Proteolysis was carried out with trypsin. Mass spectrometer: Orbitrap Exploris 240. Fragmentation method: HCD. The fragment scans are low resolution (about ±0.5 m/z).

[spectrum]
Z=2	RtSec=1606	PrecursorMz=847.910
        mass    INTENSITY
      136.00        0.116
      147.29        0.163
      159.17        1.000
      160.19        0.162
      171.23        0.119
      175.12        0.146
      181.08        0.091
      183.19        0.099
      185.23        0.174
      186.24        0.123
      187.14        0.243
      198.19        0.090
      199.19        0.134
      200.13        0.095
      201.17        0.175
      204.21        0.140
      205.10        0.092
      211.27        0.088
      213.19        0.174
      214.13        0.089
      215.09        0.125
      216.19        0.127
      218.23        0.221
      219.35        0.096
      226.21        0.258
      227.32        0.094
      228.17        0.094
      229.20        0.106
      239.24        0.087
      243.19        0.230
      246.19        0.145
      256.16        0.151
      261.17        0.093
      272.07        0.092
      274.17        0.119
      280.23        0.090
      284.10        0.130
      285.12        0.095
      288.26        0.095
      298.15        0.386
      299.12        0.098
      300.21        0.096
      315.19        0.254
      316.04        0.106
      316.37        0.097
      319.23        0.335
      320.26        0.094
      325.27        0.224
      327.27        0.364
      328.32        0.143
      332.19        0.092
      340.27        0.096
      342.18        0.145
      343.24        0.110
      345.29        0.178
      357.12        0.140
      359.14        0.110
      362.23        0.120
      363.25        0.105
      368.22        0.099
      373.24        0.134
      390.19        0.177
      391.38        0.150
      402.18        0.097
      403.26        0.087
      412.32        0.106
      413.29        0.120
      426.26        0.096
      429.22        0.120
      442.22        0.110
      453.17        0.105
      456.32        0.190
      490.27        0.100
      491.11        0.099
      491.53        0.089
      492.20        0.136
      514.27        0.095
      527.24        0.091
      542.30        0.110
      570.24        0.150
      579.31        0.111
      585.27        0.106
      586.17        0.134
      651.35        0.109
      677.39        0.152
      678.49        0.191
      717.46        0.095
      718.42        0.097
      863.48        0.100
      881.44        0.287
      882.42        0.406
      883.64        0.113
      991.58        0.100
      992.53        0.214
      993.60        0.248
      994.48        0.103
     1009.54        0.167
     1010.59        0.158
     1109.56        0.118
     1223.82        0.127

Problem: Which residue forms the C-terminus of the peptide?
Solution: Lysine, K.

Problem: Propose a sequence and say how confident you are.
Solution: ASWQNVQGFGETATAK
Estimated confidence: 0.99

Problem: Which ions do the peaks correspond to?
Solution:
147.29  y1
201.17  y2-NH3
218.23  y2
319.23  y3
327.27  b3-H2O
345.29  b3
373.24  y4-NH3
390.19  y4
456.32  b4-NH3
570.24  b5-NH3
677.39  y7
863.48  y9-H2O
881.44  y9
991.58  y10-H2O
992.53  y10-NH3
1009.54  y10

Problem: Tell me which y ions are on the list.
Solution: y1, y2, y3, y4, y7, y9 and y10.

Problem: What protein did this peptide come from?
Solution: Immediate early response 3-interacting protein 1 (724829, A0A7M7FYQ2), residues 34 to 49.

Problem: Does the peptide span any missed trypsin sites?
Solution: There are none.

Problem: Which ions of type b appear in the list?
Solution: b3.